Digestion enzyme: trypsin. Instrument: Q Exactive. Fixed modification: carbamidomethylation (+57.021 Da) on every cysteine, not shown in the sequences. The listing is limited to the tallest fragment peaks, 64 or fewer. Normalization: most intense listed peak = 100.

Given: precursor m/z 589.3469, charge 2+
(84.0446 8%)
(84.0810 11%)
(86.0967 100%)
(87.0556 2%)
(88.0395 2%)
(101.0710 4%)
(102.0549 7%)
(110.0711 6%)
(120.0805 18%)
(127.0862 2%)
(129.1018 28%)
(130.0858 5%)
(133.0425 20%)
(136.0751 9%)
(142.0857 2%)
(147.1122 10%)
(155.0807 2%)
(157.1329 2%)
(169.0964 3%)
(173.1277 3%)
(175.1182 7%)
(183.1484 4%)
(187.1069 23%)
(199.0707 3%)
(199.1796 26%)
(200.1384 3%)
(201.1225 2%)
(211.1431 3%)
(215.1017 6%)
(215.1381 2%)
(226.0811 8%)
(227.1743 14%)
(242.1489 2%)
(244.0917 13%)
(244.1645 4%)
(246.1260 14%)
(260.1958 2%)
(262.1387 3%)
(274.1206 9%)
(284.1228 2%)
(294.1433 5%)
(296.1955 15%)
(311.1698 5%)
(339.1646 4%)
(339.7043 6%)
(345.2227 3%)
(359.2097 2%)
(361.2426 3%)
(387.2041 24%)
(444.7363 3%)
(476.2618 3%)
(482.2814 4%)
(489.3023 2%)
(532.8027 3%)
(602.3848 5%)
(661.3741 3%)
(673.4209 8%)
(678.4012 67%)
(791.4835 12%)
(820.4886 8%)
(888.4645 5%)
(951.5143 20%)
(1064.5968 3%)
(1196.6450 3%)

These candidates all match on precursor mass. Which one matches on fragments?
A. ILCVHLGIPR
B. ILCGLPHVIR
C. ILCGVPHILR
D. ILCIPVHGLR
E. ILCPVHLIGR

Candidate D: ILCIPVHGLR.

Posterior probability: 0.99
Labelled peaks: 175.1182 -> y1; 345.2227 -> y3; 482.2814 -> y4; 678.4012 -> y6; 339.7043 -> y6++; 791.4835 -> y7; 951.5143 -> y8; 476.2618 -> y8++; 1064.5968 -> y9; 532.8027 -> y9++; 227.1743 -> b2; 387.2041 -> b3; 661.3741 -> y6-NH3; 199.1796 -> a2; 359.2097 -> a3; 183.1484 -> IP-CO internal; 211.1431 -> IP internal; 246.1260 -> LC-CO internal; 274.1206 -> LC internal; 86.0967 -> imm L/I; 110.0711 -> imm H; 133.0425 -> imm C(cam)